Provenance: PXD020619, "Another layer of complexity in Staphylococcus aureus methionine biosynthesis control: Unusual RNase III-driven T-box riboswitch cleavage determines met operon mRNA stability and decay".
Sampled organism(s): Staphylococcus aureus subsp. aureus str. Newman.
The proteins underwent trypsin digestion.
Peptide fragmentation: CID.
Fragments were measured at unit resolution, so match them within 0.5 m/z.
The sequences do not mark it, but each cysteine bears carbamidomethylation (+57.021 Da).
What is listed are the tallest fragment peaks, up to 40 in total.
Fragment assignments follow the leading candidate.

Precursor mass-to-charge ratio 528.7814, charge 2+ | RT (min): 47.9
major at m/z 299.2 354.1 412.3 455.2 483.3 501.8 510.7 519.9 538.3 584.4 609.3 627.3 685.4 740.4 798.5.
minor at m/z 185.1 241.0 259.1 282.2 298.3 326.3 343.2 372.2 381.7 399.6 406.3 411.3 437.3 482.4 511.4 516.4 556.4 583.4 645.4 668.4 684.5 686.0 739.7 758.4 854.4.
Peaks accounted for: 185.1: y1, 299.2: y2, 412.3: y3, 483.3: y4, 584.4: y5, 685.4: y6, 343.2: y6^2, 798.5: y7, 399.6: y7^2, 259.1: b2, 372.2: b3, 645.4: b6, 758.4: b7, 282.2: y2-NH3, 668.4: y6-NH3, 241.0: b2-H2O, 354.1: b3-H2O, 455.2: b4-H2O, 556.4: b5-H2O, 627.3: b6-H2O, 740.4: b7-H2O, 854.4: b8-H2O, 519.9: prec-H2O^2
Assignment: EEITTAINR[+10.0083]
Estimated probability: 99%
Modified residues: a heavy SILAC label on R9
Theoretical neutral mass: 1055.5487 Da
Explained intensity: 69%
Bond coverage: 7 of 8
Source protein: 5-methyltetrahydropteroyltriglutamate--homocysteine methyltransferase (metE, A6QE38)
Position in protein: 691-699
Neutral mass: 1055.548 Da